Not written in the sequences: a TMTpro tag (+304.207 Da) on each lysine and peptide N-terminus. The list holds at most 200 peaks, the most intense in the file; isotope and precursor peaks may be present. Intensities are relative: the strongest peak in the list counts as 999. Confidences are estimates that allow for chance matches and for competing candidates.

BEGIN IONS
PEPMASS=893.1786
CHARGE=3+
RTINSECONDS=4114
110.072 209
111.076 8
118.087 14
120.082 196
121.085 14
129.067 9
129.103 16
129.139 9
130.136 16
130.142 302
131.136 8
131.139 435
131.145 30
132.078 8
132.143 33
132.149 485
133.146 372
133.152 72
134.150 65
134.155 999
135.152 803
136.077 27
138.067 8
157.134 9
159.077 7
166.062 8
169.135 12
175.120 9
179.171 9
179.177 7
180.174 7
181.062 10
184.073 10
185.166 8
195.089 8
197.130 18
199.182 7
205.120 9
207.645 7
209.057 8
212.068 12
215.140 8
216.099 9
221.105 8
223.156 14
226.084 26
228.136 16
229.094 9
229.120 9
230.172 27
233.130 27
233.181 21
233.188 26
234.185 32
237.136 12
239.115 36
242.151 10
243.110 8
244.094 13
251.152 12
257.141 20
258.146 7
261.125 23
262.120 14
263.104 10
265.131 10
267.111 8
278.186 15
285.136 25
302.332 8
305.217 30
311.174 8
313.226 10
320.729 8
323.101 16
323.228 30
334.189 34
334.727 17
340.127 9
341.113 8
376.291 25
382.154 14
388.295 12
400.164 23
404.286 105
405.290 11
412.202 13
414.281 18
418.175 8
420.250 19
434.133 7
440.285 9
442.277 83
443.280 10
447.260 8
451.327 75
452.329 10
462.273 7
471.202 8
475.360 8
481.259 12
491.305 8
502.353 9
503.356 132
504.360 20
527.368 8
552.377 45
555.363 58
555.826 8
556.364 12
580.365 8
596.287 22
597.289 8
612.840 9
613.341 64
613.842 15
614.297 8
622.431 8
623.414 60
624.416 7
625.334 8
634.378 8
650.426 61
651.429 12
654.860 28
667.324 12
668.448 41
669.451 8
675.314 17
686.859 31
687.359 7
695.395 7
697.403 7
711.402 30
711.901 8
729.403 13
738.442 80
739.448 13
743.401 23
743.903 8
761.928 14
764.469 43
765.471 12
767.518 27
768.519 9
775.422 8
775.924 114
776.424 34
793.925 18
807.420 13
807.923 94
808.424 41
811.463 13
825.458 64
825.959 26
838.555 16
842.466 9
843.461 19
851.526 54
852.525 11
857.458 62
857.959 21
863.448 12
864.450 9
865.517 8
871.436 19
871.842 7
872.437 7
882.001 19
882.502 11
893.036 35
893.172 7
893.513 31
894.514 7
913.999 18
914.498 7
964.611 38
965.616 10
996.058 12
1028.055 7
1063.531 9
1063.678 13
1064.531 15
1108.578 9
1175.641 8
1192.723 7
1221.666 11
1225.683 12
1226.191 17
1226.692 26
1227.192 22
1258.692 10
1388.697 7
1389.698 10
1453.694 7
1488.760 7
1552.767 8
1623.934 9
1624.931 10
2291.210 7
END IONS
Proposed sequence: DKEEDM(ox)LEVLLDATK
Chance of being right: 0.99
Elemental formula: C98[13C]21H200N20[15N]6O39S | Precursor mass error: +15.9 ppm | Bonds covered: 13 of 14 | From protein: Tenascin-R (Tnr, Q8BYI9) | Protein positions: 812-826 | Species: Mus musculus | Observed mass: 2676.514 Da | Residues whose order the peaks leave open: K2-E3
Peaks accounted for:
* 134.155 = reporter ion
* 135.152 = reporter ion
* 132.149 = reporter ion
* 131.139 = reporter ion
* 133.146 = reporter ion
* 130.142 = reporter ion
* 775.924 = y11-NH3++
* 807.923 = b8++
* 738.442 = y4
* 451.327 = y1
* 133.152 = reporter ion
* 134.150 = reporter ion
* 613.341 = b5++
* 857.458 = b9++
* 623.414 = y3
* 851.526 = y5
* 552.377 = y2
* 808.424 = b8++ isotope
* 964.611 = y6
* 776.424 = y11-NH3++ isotope
* 132.143 = reporter ion
* 686.859 = b6++
* 305.217 = intact tag
* 131.145 = reporter ion
* 743.401 = b7++
* 857.959 = b9++ isotope
* 420.250 = b1
* 913.999 = b10++
* 130.136 = reporter ion
* 613.842 = b5++ isotope
* 1063.678 = y7
* 739.448 = y4 isotope
* 1225.683 = b5
* 852.525 = y5 isotope
* 452.329 = y1 isotope
* 965.616 = y6 isotope
* 129.139 = reporter ion
* 131.136 = reporter ion
* 743.903 = b7++ isotope
* 555.826 = b4++
* 491.305 = b3++
* 893.172 = p+++
* 687.359 = b6++ isotope
* 1192.723 = y8
* 914.498 = b10++ isotope
* 624.416 = y3 isotope
* 871.842 = p-CH4SO+++
* 1028.055 = b12++

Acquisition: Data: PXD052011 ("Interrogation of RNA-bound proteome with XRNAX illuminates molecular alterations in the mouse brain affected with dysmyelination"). Material from Mus musculus was analysed. Recorded for this sample: material: whole brain. The proteins were cleaved with trypsin. Fragmentation was carried out by HCD, with Q Exactive HF-X as the instrument.